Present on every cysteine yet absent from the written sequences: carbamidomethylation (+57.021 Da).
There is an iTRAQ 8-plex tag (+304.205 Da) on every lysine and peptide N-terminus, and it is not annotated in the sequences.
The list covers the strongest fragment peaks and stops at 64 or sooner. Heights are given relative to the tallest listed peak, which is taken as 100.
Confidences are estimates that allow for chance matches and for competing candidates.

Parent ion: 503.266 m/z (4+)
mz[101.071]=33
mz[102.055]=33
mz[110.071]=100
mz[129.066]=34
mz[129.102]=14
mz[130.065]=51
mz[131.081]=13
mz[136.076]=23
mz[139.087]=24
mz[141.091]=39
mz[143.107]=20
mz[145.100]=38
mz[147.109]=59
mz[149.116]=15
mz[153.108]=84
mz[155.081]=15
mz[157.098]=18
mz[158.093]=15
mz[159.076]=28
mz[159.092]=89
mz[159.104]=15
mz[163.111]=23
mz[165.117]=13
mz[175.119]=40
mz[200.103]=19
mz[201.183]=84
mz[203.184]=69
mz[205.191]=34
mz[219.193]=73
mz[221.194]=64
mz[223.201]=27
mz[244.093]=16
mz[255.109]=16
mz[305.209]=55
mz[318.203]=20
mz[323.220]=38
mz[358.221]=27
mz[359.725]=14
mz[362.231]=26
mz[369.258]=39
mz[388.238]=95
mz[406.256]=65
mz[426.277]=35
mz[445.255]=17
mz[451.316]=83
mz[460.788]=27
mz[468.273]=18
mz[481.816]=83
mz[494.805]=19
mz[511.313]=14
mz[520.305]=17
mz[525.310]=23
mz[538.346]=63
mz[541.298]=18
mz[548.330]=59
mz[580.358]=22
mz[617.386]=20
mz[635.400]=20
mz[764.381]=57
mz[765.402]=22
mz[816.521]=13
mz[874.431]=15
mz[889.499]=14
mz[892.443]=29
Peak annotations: y1 = 451.32; y2 = 538.35; y3 = 635.40; y3^2 = 318.20; y4^2 = 359.73; y5^2 = 388.24; y7 = 889.50; y7^2 = 445.26; b1 = 406.26; b4 = 764.38; b6 = 892.44; y3-H2O = 617.39; b6-H2O = 874.43; int. AGA = 200.10; int. GDA = 244.09; int. GGGT[-18.0106] = 255.11; immonium W = 159.09; whole tag = 305.21
Putative IDs: {"TWGDAGAASGGGT[-18.0106]PSK": "85%"}
PTMs: dehydration on T13
Chemical formula: C73[13C]14H136N24[15N]2O28
Cleavages seen: 9 of 15
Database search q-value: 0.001
Neutral mass: 2009.035 Da
Order not shown by the fragments: W2-D4, A5-G6, A7-S9

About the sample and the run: Origin (species): Capra hircus. Recorded for this sample: strain: Anhui white goat; material: ovary; itraq mix: prepubertal and pubertal ovaries. The enzyme used for digestion was trypsin. What were the spectra measured on? Q Exactive HF.